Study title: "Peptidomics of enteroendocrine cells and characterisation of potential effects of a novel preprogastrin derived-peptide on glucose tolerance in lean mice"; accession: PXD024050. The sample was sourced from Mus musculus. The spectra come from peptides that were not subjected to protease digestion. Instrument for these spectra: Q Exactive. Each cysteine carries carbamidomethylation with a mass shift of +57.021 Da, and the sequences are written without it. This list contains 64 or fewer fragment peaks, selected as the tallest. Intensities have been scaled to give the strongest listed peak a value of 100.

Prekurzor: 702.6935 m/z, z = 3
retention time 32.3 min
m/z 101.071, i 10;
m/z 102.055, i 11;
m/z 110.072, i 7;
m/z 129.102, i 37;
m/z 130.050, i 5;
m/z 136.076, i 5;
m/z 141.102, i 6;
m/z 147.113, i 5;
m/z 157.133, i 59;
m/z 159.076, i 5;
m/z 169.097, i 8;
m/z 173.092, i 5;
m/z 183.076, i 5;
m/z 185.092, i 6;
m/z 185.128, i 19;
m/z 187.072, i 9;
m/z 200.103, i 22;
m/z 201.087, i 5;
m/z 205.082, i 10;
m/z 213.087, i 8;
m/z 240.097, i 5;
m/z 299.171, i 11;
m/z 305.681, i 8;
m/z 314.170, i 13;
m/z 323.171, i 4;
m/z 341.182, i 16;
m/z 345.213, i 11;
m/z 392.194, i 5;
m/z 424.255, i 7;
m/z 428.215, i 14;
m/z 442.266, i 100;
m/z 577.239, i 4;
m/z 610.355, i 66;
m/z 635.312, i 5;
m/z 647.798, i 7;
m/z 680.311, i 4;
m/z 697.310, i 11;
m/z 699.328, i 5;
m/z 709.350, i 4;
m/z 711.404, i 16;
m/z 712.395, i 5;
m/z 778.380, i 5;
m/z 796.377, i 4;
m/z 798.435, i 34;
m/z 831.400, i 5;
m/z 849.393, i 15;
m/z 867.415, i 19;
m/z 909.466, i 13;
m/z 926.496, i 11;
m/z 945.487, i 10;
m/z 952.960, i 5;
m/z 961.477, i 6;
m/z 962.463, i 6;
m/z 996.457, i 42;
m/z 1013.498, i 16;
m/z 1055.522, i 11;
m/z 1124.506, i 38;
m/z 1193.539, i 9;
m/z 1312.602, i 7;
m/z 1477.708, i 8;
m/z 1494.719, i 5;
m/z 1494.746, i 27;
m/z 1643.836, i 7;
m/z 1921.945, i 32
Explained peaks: 101.071 = imm Q; 102.055 = imm E; 129.102 = y1-H2O; 141.102 = int(PA-CO); 147.113 = y1; 157.133 = a2; 159.076 = int(SA); 169.097 = int(PA); 173.092 = int(AE-CO); 183.076 = int(AE-H2O); 185.092 = int(SP); 185.128 = b2; 201.087 = int(AE); 213.087 = int(PD); 305.681 = y6^2; 341.182 = int(PDK); 345.213 = y3; 424.255 = y4-H2O; 428.215 = int(PDKS); 442.266 = y4; 610.355 = y6; 711.404 = y7; 798.435 = y8; 909.466 = y9-NH3; 926.496 = y9; 952.960 = y19-NH3^2; 961.477 = y19^2; 1477.708 = y15-NH3; 1494.746 = y15; 1921.945 = y19
Leading candidate: ALPDKSPPSSAEQSTPAPPTK (high)
Modified residues: none | Chemical formula: C91H148N24O33 | Precursor error: -2.6 ppm | Explained intensity: 63% | Protein match: Ladinin-1 (Lad1, P57016) | Location: 323-343 | Organism: Mus musculus | Neutral mass: 2105.059 Da | Order taken from the database: A1-L2, P3-S6, P7-E12, P16-A17, P19-T20